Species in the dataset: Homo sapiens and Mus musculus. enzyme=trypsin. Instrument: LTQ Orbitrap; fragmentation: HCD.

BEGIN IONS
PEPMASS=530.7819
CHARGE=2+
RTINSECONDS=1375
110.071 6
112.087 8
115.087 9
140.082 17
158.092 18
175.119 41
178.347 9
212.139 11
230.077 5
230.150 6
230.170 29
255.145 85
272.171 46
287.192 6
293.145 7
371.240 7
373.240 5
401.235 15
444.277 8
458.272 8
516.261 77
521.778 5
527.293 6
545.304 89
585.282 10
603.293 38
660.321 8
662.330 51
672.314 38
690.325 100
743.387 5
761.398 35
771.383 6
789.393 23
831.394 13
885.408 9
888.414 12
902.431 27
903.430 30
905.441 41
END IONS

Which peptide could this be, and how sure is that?
  (tmt)-GNDSSVPR 0.99

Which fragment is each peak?
175.12: y1; 272.17: y2; 371.24: y3; 458.27: y4; 545.30: y5; 287.19: b1; 401.24: b2; 516.26: b3; 603.29: b4; 690.33: b5; 789.39: b6; 158.09: y1-NH3; 255.15: y2-NH3; 527.29: y5-H2O; 585.28: b4-H2O; 672.31: b5-H2O; 771.38: b6-H2O; 373.24: a2; 662.33: a5; 761.40: a6; 521.78: precursor-H2O 2+; 230.08: internal-ND; 112.09: imm(R-NH3); 230.17: whole tag

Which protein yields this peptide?
Sec1 family domain-containing protein 1 (SCFD1, Q8WVM8, Homo sapiens), residues 576 to 583.

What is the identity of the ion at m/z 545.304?
m/z 545.304, ion y5, the last 5 residues (SSVPR), charge 1+.

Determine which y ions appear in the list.
y1, y2, y3, y4 and y5.

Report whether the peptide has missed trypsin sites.
It has none.